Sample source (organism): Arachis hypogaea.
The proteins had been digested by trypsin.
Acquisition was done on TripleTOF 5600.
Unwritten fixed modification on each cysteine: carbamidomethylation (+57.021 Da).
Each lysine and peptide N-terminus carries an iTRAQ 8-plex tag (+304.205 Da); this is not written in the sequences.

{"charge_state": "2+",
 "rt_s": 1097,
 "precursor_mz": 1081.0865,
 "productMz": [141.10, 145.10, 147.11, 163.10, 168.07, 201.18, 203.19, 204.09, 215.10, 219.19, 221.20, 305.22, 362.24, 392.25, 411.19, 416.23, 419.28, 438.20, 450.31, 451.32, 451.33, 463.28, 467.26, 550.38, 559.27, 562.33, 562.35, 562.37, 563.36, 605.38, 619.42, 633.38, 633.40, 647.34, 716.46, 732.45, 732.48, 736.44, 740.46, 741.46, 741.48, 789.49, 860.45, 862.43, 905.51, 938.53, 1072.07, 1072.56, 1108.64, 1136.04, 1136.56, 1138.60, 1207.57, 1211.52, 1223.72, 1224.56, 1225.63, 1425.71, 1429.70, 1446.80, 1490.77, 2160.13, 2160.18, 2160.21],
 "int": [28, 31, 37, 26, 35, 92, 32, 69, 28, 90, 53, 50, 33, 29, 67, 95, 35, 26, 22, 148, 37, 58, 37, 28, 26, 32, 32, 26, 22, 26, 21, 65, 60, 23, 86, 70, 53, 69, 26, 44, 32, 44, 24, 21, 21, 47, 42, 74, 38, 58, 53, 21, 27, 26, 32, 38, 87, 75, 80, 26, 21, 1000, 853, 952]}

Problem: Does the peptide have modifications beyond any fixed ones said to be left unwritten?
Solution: Yes, report deamidation on N10.

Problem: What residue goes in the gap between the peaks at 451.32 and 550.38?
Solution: The step is 99.06; valine (V) has residue mass 99.07 and matches it.

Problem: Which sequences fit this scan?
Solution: GTVAVGFTAN[+0.9840]SDGEVK
Estimated confidence: 0.90

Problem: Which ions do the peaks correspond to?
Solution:
y(1): 451.32
y(2): 550.38
y(4): 736.44
y(9): 1225.63
y(11): 1429.70
b(1): 362.24
b(2): 463.28
b(3): 562.35
b(4): 633.38
b(5): 732.45
b(6): 789.49
b(9): 1108.64
b(12): 1425.71
precursor-H2O(2+): 1072.07
precursor-NH3(2+): 1072.56